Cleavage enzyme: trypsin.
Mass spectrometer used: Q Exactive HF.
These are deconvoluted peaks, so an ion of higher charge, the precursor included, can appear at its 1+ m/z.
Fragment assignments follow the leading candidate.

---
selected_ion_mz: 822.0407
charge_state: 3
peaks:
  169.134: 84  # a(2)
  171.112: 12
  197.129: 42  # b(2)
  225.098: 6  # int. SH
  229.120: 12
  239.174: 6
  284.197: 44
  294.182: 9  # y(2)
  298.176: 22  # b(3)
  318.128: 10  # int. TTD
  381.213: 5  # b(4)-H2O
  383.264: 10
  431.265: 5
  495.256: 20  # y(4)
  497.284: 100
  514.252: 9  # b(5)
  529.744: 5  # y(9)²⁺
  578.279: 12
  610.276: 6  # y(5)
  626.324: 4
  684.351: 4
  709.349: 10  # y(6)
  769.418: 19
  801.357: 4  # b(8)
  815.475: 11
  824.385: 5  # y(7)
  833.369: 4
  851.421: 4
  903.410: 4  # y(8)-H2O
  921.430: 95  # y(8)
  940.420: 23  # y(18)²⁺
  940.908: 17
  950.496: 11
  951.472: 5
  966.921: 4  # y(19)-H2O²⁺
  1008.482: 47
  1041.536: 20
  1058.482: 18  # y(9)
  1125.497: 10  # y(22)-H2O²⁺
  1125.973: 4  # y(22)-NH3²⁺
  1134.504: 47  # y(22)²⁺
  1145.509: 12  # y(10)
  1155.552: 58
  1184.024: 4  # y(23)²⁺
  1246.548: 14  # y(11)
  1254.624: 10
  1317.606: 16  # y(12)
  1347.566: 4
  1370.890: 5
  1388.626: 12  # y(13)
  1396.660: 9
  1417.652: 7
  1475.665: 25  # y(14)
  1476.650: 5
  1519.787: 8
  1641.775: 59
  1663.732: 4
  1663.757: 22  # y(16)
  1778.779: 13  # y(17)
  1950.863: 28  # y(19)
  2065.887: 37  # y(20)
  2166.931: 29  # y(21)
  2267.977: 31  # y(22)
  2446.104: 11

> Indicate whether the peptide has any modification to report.
No, none.

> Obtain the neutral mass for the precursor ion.
(m/z − 1.00728) × 3 = 2463.100 Da.

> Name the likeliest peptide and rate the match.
{"PVTTDATDSTSAATSHPDVDSNFK": "99%"}

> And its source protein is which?
Transport protein USO1 (SMACR_09359, A0A8S8ZFR5), residues 1408 to 1431.